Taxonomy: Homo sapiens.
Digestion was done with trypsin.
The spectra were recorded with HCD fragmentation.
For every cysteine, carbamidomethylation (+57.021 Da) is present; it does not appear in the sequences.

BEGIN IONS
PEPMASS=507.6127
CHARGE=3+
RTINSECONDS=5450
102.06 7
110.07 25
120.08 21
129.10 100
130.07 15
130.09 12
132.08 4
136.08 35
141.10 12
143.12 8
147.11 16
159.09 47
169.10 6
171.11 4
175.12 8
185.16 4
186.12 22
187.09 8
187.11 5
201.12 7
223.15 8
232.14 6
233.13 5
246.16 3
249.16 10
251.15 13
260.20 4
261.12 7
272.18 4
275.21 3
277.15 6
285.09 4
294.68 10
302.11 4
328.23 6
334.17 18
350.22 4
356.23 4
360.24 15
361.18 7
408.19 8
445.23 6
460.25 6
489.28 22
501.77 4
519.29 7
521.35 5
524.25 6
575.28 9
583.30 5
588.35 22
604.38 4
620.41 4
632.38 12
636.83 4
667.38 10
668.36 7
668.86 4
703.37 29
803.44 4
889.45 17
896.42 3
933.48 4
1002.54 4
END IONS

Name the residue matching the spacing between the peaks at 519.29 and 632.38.
A gap of 113.09 fits leucine or isoleucine (L/I), residue mass 113.08.

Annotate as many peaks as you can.
147.11,y1 +K
360.24,y3 +GR
489.28,y4 +E
588.35,y5 +V
294.68,y5++
703.37,y6 +D
889.45,y7 +W
445.23,y7++
1002.54,y8 +L
501.77,y8++
583.30,y9++ +Y
186.12,b2 +GK
356.23,b4 +GI
519.29,b5 +Y
632.38,b6 +L
933.48,b8 +WD
129.10,y1-H2O
130.09,y1-NH3
169.10,b2-NH3
328.23,a4
604.38,a6
143.12,int GI-CO
171.11,int GI
249.16,int IY-CO
277.15,int IY
302.11,int WD
334.17,int GIY
102.06,imm E
136.08,imm Y
159.09,imm W

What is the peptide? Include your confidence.
GKGIYLWDVEGRK
Estimated confidence: secure, 99%

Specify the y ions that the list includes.
y1, y3, y4, y5, y6, y7, y8 and y9.

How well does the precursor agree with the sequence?
Since the calculated m/z is 507.6122, the error works out to +1.0 ppm.